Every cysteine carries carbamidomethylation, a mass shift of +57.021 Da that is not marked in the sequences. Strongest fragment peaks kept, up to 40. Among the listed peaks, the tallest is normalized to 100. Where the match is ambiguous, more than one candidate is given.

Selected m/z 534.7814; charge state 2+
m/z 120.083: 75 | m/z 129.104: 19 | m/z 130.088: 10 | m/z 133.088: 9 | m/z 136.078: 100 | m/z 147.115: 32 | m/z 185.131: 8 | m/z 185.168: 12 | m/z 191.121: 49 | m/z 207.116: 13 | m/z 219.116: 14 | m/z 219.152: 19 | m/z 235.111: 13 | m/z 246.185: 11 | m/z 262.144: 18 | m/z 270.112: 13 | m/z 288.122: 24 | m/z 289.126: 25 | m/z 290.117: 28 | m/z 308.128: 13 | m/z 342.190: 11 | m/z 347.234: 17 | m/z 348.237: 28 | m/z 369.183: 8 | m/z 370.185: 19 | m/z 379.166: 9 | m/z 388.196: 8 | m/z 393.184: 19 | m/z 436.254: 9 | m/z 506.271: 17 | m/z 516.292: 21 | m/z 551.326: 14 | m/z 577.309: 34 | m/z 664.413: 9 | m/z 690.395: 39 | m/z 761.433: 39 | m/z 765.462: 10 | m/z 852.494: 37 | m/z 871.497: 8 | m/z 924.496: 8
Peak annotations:
* 136.078 = Y immonium
* 690.395 = y6
* 761.433 = y7
* 577.309 = y5
* 147.115 = y1
* 290.117 = b3-H2O
* 129.104 = y1-H2O
* 393.184 = y3
* 262.144 = y2
* 506.271 = y4
* 308.128 = b3
* 235.111 = internal-YA
* 207.116 = internal-YA-CO
* 130.088 = y1-NH3
* 379.166 = b4
* 924.496 = y8
* 185.131 = internal-AL
Ranked matches:
1. GSYALALMDK (prob. 0.99)
Modified residues: none
Precursor error: +15.1 ppm
Bonds covered: 8 of 9
Taxon: Carnobacterium divergens
Residues whose order the peaks leave open: G1-S2

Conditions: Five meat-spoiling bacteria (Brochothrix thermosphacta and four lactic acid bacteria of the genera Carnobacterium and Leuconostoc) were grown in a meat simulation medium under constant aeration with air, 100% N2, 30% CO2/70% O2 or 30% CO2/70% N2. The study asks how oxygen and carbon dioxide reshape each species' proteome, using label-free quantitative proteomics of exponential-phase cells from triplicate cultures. Recorded for this sample: material: bacterial cells; medium: meat simulation medium; time: exponential growth phase. Digest: trypsin. MS/MS on Q Exactive HF-X, fragmentation by HCD.